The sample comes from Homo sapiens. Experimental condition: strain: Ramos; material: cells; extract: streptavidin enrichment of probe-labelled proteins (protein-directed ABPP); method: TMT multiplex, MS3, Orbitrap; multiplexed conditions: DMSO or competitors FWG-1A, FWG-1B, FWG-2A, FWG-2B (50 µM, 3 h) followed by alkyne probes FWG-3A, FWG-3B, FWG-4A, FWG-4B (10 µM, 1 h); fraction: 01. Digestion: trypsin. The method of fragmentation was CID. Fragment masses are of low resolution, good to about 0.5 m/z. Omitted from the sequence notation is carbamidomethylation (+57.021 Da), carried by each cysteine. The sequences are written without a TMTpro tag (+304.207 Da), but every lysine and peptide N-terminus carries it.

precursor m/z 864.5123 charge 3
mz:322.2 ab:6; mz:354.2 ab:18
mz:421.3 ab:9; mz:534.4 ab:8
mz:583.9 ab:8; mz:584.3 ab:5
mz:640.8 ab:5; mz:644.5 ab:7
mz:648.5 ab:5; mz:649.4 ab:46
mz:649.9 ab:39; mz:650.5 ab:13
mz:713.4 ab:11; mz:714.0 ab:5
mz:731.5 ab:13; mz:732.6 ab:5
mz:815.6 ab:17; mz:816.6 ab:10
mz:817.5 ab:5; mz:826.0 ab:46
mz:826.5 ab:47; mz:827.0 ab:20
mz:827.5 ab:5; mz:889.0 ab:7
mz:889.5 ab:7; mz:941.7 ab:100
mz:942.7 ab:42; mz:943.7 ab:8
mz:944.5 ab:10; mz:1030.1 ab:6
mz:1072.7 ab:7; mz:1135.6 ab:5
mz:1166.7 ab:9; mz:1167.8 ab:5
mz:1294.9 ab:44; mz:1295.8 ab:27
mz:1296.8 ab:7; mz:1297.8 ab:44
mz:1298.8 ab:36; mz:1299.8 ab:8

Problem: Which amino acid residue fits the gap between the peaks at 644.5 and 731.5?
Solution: Here the gap is 87.0, a match for serine (S) with its residue mass of 87.0.

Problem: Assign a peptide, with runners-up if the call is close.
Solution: LILSPLPGAQPQQEPLALVFR (99%)

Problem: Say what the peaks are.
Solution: y2 (322.2) | y3 (421.3) | y4 (534.4) | b9++ (583.9) | b3 (644.5) | y11++ (649.4) | y12++ (713.4) | b4 (731.5) | b4 iso1 (732.6) | y7 (815.6) | y7 iso1 (816.6) | y15++ (826.0) | b14++ (889.0) | b6 (941.7) | b6 iso1 (942.7) | y8 (944.5) | y9 (1072.7) | b19++ (1135.6) | b9 (1166.7) | b9 iso1 (1167.8) | b10 (1294.9) | b10 iso1 (1295.8) | y11 (1297.8) | y11 iso1 (1298.8)

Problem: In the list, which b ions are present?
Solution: b3, b4, b6, b9, b10, b14 and b19.